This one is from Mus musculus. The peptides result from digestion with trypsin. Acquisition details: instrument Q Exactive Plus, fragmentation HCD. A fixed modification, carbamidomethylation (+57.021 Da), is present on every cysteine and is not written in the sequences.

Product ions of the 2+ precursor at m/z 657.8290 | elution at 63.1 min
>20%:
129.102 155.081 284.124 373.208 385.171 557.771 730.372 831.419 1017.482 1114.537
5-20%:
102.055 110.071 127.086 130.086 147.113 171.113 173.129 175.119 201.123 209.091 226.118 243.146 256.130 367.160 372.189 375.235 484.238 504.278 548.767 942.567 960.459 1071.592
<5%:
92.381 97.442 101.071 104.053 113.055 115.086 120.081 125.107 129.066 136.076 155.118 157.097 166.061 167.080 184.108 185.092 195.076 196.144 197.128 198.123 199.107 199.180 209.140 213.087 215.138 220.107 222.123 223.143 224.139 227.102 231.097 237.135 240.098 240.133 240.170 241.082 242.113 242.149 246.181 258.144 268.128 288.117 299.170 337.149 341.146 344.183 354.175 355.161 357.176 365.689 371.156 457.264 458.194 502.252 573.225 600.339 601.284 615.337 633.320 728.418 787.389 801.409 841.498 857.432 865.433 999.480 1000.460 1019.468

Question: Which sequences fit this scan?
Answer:
1. LSPGETPEESLR - confident

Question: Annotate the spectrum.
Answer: 175.119: y1 | 375.235: y3 | 504.278: y4 | 633.320: y5 | 730.372: y6 | 365.689: y6++ | 831.419: y7 | 960.459: y8 | 1017.482: y9 | 1114.537: y10 | 557.771: y10++ | 601.284: y11++ | 201.123: b2 | 484.238: b5 | 357.176: y6-NH3++ | 999.480: y9-H2O | 1000.460: y9-NH3 | 548.767: y10-H2O++ | 173.129: a2 | 127.086: internal PG-CO | 155.081: internal PG | 157.097: internal SP-CO | 167.080: internal SP-H2O | 171.113: internal TP-CO | 185.092: internal SP | 199.107: internal TP | 209.091: internal PE-H2O | 213.087: internal ET-H2O | 227.102: internal PE | 231.097: internal ET | 242.113: internal SPG | 284.124: internal PGE | 288.117: internal GET | 371.156: internal SPGE | 385.171: internal PGET | 102.055: Imm-E

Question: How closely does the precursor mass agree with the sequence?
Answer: The expected m/z is 657.8304, making the error -2.2 ppm.

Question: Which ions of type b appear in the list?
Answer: b2 and b5.